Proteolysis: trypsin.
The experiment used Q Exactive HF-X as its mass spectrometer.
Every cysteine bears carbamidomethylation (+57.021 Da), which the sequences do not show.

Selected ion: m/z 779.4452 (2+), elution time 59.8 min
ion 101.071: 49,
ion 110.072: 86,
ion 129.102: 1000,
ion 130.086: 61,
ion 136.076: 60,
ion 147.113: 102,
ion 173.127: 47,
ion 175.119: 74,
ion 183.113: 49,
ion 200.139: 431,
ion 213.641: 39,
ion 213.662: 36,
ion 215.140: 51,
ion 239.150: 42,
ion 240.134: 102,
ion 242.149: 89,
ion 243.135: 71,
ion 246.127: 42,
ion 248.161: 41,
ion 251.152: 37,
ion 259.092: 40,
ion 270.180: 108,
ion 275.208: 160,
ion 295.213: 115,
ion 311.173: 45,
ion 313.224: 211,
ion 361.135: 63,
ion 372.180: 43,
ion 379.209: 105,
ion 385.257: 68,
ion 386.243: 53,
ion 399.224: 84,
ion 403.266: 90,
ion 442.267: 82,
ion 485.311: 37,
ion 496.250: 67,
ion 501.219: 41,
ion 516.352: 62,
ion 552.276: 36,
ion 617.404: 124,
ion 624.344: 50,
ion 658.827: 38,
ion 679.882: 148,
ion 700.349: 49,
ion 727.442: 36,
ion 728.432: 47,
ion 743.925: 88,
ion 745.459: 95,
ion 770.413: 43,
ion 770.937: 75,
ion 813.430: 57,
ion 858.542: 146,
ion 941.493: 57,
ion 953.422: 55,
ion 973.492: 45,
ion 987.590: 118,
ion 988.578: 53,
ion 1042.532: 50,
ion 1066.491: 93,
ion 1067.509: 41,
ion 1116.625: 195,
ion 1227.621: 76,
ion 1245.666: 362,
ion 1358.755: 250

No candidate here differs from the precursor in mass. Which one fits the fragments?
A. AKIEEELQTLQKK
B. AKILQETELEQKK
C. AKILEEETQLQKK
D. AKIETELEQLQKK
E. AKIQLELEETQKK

A
Matching the b and y ions to the spectrum gives 20 for A, 9 for B, 13 for C, 13 for D and 9 for E.

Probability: 0.99
What each peak is:
mz,ion
147.11,y1
275.21,y2
403.27,y3
516.35,y4
617.40,y5
745.46,y6
858.54,y7
987.59,y8
1116.63,y9
1245.67,y10
1358.76,y11
679.88,y11^2
743.93,y12^2
200.14,b2
313.22,b3
442.27,b4
700.35,b6
813.43,b7
941.49,b8
1042.53,b9
129.10,y1-H2O
130.09,y1-NH3
385.26,y3-H2O
386.24,y3-NH3
727.44,y6-H2O
728.43,y6-NH3
183.11,b2-NH3
295.21,b3-H2O
770.94,p-NH3^2
215.14,internal TL
242.15,internal LQ
243.14,internal IE
259.09,internal EE
501.22,internal IEEE
101.07,imm. Q